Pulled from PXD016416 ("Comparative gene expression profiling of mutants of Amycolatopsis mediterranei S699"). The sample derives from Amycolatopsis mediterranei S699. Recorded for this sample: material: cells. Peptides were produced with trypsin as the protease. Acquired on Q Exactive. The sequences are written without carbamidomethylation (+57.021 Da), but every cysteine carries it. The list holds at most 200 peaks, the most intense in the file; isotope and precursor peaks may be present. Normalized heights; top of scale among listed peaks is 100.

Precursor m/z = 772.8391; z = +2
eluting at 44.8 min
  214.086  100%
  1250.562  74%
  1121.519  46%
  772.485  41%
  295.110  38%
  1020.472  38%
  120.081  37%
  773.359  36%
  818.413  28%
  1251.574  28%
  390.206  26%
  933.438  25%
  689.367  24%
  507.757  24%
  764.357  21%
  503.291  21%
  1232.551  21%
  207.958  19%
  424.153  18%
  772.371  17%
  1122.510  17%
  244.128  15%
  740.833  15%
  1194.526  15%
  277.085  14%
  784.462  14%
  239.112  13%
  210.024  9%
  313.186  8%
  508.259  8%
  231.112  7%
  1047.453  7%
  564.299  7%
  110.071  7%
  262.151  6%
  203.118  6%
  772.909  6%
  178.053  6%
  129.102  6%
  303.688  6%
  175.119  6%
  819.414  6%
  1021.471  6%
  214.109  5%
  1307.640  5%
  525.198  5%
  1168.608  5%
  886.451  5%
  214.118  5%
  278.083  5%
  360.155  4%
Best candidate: FM(ox)ETSDEWIQSR
Confidence in the match: near certain, 99%
Next best: none
PTMs: oxidation on M2; Monoisotopic mass: 1543.6613 Da; Error: +1.5 ppm; Explained intensity: 53%; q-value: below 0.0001; Protein match: Beta-ketoacyl-[acyl-carrier-protein] synthase III (fabH, A0A9R0NU14)
Identified fragments: 120.081 = imm(F), 175.119 = y1+, 231.112 = b2-CH4SO+, 262.151 = y2+, 277.085 = internal-M(ox)E, 295.110 = b2+, 360.155 = b3-CH4SO+, 390.206 = y3+, 424.153 = b3+, 503.291 = y4+, 525.198 = b4+, 689.367 = y5+, 740.833 = parent-CH4SO++, 818.413 = y6+, 819.414 = y6+ 13C, 933.438 = y7+, 1020.472 = y8+, 1021.471 = y8+ 13C, 1121.519 = y9+, 1232.551 = y10-H2O+, 1250.562 = y10+, 1251.574 = y10+ 13C